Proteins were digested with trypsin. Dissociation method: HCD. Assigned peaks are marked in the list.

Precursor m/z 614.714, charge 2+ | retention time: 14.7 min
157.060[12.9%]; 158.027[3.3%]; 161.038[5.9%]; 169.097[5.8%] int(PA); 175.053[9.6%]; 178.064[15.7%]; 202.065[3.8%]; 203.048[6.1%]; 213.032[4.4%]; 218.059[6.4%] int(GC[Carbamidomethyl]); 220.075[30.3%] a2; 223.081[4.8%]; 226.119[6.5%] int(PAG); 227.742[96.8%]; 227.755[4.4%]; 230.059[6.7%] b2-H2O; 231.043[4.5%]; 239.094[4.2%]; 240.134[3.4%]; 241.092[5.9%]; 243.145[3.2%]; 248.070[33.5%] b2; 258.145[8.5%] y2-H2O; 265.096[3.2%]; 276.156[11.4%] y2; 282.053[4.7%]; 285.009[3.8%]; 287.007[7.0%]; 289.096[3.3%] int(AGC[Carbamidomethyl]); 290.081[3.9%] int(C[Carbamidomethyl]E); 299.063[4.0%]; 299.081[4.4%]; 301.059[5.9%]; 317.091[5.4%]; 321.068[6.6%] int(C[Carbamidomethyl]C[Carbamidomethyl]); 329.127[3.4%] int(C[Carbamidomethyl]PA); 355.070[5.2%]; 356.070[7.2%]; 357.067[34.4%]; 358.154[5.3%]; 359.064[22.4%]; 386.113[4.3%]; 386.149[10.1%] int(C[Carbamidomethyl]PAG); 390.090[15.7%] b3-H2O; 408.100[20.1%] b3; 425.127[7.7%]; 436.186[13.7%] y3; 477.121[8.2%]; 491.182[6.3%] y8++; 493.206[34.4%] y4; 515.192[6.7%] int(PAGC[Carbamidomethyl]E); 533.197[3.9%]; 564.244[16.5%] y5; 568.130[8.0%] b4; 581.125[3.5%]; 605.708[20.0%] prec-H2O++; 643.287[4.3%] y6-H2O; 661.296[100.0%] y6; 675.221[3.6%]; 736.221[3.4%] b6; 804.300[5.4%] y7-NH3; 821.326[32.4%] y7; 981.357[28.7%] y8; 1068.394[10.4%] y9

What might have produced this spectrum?
  C[Carbamidomethyl]SC[Carbamidomethyl]C[Carbamidomethyl]PAGC[Carbamidomethyl]EK (99%)